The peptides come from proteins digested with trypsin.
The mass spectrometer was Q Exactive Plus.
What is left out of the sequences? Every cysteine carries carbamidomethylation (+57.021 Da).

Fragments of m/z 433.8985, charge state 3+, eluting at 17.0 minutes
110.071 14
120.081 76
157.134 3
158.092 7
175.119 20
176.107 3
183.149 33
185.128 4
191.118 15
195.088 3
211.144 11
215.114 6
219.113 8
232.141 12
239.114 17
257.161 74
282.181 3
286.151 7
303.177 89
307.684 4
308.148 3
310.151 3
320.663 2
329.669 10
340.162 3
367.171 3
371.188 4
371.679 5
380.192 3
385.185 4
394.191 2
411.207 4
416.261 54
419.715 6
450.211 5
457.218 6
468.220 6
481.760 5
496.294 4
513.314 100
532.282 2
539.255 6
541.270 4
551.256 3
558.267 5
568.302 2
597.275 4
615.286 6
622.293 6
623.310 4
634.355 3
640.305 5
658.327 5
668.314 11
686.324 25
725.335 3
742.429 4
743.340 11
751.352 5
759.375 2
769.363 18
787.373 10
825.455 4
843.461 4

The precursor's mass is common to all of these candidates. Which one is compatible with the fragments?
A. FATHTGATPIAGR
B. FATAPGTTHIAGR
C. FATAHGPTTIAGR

FATHTGATPIAGR, listed as A.

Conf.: very strong, 99%
Identified fragments:
y1: 175.119
y2: 232.141
y3: 303.177
y4: 416.261
y5: 513.314
y5²⁺: 257.161
y6²⁺: 307.684
y9: 843.461
b2: 219.113
b4: 457.218
b5: 558.267
b6: 615.286
b6²⁺: 308.148
b7: 686.324
b8: 787.373
b8²⁺: 394.191
y1-NH3: 158.092
y2-NH3: 215.114
y3-NH3: 286.151
y9-H2O: 825.455
y10-H2O²⁺: 481.760
y11-H2O²⁺: 532.282
y12-NH3²⁺: 568.302
b6-H2O: 597.275
b7-H2O: 668.314
b8-H2O: 769.363
b8-H2O²⁺: 385.185
a2: 191.118
a7: 658.327
a8: 759.375
int(IA-CO): 157.134
int(PI-CO): 183.149
int(IA): 185.128
int(PI): 211.144
int(TH): 239.114
int(PIA): 282.181
int(ATH): 310.151
int(THT): 340.162
int(HTGA): 367.171
Imm-H: 110.071
Imm-F: 120.081